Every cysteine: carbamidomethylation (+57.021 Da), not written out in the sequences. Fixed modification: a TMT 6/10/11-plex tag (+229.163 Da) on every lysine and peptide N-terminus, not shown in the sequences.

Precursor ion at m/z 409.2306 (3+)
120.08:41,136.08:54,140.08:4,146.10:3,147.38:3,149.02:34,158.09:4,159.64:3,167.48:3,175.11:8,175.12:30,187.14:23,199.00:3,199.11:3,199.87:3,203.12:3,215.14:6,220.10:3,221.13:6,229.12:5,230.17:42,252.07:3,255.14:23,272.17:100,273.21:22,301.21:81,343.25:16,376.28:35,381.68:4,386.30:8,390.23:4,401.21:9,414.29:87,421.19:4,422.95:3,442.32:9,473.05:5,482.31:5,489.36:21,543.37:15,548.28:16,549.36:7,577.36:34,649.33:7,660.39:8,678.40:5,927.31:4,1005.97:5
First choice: ALYTFEPR (confidence 0.99)
Backbone bonds with an ion: 7 of 7
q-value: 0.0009
Protein match: Osteoclast-stimulating factor 1 (OSTF1, Q92882)
Organism: Homo sapiens
Measured neutral mass: 1224.670 Da
Fragment assignments:
175.12 y1
272.17 y2
401.21 y3
548.28 y4
649.33 y5
301.21 b1
414.29 b2
577.36 b3
678.40 b4
158.09 y1-NH3
255.14 y2-NH3
660.39 b4-H2O
273.21 a1
386.30 a2
549.36 a3
120.08 immonium F
136.08 immonium Y
230.17 whole tag

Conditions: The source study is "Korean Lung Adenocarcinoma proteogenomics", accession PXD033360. The sample was taken from Homo sapiens. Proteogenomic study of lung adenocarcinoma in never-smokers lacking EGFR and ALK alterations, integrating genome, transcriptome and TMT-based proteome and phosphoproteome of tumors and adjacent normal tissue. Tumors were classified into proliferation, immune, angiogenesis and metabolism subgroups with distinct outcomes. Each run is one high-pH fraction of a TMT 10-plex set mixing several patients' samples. Experimental condition: material: lung tissue; clinical group: never-smoker lung adenocarcinoma without EGFR or ALK alteration; extract: tryptic peptides, high-pH reversed-phase fraction, global proteome; fraction: 6. The protein sample was treated with trypsin for digestion. Mass spectrometer Q Exactive, fragmentation HCD.